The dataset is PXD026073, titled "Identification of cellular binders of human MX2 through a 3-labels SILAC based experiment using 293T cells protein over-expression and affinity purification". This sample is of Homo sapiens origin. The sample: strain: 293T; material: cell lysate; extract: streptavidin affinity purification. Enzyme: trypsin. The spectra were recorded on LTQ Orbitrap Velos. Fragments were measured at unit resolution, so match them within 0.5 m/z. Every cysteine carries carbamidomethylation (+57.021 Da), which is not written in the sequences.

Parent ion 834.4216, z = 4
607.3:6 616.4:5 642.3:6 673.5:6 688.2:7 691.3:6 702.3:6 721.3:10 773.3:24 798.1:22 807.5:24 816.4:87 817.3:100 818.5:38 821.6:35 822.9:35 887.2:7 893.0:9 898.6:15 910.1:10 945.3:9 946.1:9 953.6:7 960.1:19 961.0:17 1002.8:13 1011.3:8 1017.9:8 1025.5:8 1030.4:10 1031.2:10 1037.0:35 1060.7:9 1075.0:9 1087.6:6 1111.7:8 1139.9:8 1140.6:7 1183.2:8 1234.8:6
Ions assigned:
- y(15)+++, 607.3
- b(15)++, 816.4
- y(22)+++, 822.9
- y(15)++, 910.1
- b(8)-NH3, 953.6
- y(27)+++, 1037.0
- y(18)++, 1060.7
- y(20)++, 1139.9
- y(21)++, 1183.2
Shortlist: {"INTQWLLTSGTTEANAWK[Glutaryl]STLVGHDTFTK": "doubtful, 30%", "other": "leaning, 70%"}
Measured neutral mass: 3333.657 Da